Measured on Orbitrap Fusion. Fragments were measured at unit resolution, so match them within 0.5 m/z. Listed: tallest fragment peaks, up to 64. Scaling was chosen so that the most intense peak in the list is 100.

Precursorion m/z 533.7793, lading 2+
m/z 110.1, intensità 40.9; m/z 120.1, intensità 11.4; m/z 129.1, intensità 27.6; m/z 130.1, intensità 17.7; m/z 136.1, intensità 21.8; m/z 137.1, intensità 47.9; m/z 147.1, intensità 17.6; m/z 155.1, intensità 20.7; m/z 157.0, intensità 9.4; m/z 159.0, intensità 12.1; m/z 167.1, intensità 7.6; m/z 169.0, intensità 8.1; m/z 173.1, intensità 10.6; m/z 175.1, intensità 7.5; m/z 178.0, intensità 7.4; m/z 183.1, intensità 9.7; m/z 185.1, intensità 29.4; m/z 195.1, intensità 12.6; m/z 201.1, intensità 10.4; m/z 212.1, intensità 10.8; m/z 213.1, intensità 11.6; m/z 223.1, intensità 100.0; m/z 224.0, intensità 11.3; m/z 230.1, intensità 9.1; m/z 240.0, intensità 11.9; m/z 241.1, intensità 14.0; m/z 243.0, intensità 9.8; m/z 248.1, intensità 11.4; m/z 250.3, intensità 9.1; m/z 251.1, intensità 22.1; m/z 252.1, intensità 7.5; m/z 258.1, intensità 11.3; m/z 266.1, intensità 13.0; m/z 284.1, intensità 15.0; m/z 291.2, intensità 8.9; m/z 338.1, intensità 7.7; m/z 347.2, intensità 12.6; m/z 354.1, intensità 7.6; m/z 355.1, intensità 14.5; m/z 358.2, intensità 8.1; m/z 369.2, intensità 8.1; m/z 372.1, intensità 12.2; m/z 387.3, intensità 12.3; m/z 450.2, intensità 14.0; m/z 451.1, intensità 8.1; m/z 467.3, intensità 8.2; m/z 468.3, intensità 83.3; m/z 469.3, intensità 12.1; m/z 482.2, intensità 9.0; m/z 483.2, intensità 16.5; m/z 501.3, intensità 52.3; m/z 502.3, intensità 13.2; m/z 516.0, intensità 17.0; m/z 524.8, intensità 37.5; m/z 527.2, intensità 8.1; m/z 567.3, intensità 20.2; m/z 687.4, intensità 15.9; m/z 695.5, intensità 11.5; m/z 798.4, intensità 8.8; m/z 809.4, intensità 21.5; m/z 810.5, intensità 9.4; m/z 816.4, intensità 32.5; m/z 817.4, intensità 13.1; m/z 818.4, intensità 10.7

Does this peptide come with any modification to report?
Yes. To report: a heavy SILAC label on R9.

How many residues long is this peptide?
It has 9 residues.

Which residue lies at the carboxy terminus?
That is arginine (R).

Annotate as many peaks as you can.
468.3,y4
524.8,p-18^2
185.1,y1
809.4,y7
567.3,y5
483.2,b4-17
284.1,y2 or y5^2
355.1,b3-17
241.1,b2-17
266.1,y2-18
372.1,b3
469.3,y4 M+1
240.0,b2-18
695.5,y6
258.1,b2
810.5,y7 M+1
230.1,a2
482.2,b4-18
167.1,y1-18

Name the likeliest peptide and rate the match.
  QENQVPSVR(+10), 0.99

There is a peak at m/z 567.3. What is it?
m/z 567.3, ion y5, the last 5 residues (VPSVR), charge 1+.

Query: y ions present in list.
y1, y4, y5, y6 and y7.

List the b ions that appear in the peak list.
b2 and b3.